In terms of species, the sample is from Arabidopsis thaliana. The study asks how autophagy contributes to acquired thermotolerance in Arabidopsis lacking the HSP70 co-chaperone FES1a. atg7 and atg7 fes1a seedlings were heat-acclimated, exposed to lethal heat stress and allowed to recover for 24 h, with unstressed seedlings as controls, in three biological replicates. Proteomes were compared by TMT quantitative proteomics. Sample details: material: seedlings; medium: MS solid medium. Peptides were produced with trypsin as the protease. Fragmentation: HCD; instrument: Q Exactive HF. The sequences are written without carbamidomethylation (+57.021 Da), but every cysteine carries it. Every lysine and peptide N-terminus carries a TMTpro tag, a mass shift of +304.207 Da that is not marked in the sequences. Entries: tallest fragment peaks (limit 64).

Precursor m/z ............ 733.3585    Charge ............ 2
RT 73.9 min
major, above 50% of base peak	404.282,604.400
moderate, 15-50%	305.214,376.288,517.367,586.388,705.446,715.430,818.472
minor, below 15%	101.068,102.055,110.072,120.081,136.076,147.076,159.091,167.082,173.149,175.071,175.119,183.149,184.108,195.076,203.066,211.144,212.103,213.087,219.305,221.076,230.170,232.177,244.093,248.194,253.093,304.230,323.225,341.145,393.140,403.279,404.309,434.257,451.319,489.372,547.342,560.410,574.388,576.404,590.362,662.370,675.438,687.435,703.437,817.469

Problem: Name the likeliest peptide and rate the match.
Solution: VWLDPNESSD
Confidence in the match: secure

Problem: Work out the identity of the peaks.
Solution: y2 (221.076) | b1 (404.282) | b2 (590.362) | b4 (818.472) | y2-18 (203.066) | a1 (376.288) | int(PNE) (341.145) | E immonium (102.055) | W immonium (159.091) | whole tag (305.214)